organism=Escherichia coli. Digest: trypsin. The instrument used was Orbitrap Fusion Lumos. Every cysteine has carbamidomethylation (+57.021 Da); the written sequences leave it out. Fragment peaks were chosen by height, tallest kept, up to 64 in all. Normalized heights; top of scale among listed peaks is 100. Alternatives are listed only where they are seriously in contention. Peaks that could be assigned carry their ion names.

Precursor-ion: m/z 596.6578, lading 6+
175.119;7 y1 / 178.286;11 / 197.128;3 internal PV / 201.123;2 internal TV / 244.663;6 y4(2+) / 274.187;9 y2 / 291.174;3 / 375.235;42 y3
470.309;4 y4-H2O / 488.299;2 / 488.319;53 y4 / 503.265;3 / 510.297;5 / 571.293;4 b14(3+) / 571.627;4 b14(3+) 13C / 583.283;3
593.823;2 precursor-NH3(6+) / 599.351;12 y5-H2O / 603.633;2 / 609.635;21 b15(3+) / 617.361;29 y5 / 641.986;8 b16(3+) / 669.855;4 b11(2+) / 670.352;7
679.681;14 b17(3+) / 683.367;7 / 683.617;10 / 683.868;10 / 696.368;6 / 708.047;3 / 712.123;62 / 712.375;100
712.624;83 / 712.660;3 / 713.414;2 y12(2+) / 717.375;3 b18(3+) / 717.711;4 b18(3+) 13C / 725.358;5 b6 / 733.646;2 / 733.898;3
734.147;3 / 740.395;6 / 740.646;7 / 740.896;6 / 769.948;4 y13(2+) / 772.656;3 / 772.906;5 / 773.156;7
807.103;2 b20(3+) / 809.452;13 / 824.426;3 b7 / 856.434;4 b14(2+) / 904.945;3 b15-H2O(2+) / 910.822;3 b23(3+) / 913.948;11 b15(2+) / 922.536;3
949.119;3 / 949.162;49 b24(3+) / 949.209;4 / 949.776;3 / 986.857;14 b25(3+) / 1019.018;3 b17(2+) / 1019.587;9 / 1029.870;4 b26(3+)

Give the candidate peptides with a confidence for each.
  DVRQPEVKEEKPEFDPILLRPVDDLELTVR - 99%

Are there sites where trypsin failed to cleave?
2 left uncut: after R3 and K8.

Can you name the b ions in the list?
b6, b7, b11, b14, b15, b16, b17, b18, b20, b23, b24, b25 and b26.

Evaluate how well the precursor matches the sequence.
Calculation gives m/z 596.6580, hence an error of -0.3 ppm.

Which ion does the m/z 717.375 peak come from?
mz=717.375; ion=b18(3+); description=the first 18 residues (DVRQPEVKEEKPEFDPIL), charge 3+